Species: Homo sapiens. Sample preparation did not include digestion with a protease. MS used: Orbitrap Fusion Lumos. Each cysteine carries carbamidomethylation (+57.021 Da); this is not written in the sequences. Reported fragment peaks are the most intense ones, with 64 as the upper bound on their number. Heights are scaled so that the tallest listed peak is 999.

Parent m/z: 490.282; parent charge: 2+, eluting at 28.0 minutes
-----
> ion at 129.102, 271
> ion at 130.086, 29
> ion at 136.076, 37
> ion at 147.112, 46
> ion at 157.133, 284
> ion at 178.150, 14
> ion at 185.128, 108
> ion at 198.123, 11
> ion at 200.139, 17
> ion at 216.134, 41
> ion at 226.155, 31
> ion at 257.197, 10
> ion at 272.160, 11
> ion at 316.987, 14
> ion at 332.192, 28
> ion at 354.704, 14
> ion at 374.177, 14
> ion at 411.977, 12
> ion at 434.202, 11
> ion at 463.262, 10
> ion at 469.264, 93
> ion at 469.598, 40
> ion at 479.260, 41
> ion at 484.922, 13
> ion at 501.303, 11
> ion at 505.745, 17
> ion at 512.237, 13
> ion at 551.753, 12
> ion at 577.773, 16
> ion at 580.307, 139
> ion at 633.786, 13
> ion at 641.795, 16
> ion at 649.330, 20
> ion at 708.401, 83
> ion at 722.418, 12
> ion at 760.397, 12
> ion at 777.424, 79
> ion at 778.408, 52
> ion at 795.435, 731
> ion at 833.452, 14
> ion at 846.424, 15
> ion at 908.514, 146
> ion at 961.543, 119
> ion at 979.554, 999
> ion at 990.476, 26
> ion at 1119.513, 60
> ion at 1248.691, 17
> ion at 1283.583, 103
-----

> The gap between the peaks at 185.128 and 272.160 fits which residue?
The gap is 87.032, which matches serine (S), residue mass 87.032.

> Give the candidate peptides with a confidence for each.
ALSKTFGQK - 0.99

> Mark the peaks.
y_1-H2O = 129.102; y_1-NH3 = 130.086; y_1 = 147.112; a_2 = 157.133; b_2 = 185.128; SK-H2O internal = 198.123; SK internal = 216.134; b_3 = 272.160; y_3 = 332.192; y_6 2+ = 354.704; TFGQ internal = 434.202; y_4 = 479.260; b_5 = 501.303; y_5 = 580.307; y_6 = 708.401; y_7-H2O = 777.424; y_7-NH3 = 778.408; y_7 = 795.435; b_8 = 833.452; y_8 = 908.514; precursor = 979.554